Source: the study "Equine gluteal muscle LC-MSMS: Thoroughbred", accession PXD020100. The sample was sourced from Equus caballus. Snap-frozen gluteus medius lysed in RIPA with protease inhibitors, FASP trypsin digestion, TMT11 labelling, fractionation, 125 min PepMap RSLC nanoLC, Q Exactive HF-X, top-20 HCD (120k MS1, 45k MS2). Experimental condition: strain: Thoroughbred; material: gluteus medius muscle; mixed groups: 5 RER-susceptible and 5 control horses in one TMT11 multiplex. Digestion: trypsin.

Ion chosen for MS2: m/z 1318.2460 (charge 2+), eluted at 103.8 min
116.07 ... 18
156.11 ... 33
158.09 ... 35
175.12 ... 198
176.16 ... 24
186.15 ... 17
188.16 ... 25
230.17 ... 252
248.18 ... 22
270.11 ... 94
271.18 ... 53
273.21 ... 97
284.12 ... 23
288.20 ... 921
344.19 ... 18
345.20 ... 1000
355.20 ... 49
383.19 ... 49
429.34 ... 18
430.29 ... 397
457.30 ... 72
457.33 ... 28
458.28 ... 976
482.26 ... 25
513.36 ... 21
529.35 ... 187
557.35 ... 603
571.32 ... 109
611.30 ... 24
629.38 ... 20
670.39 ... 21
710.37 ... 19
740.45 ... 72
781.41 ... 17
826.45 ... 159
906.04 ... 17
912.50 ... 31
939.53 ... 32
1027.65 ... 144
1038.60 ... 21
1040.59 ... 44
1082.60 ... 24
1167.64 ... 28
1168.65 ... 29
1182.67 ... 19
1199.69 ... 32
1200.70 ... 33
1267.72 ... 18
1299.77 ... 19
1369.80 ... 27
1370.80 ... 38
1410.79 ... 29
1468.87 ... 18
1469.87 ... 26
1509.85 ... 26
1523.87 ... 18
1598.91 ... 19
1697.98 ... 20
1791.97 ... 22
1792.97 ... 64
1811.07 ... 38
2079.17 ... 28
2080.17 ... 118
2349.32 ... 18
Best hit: (tmt)-DIVPGDIVEVAVGDK(tmt)VPADIR
Certainty: 60%
Could also be: (tmt)-DIVPGDIVEVAVGDK(tmt)VPADLR (35%)
Leucine and isoleucine cannot be told apart here.
Neutral mass: 2634.477 Da
Peak labels for the leading candidate: 158.09 y1-NH3+; 175.12 y1+; 230.17 intact tag; 270.11 PGD internal; 271.18 y2-NH3+; 284.12 PAD internal; 288.20 y2+; 345.20 b1+; 383.19 PGDI internal; 429.34 K(tmt)V-CO internal; 430.29 a2+; 457.33 K(tmt)V internal; 458.28 b2+; 482.26 PGDIV internal; 529.35 a3+; 557.35 b3+; 571.32 y5+; 611.30 PGDIVE internal; 629.38 VGDK(tmt) internal; 670.39 y6+; 826.45 b6+; 939.53 b7+; 1027.65 y7+; 1038.60 b8+; 1167.64 b9+; 1168.65 b9+ M+1; 1182.67 y9-NH3+; 1199.69 y9+; 1200.70 y9+ M+1; 1369.80 y11+; 1370.80 y11+ M+1; 1468.87 y12+; 1469.87 y12+ M+1; 2079.17 y18+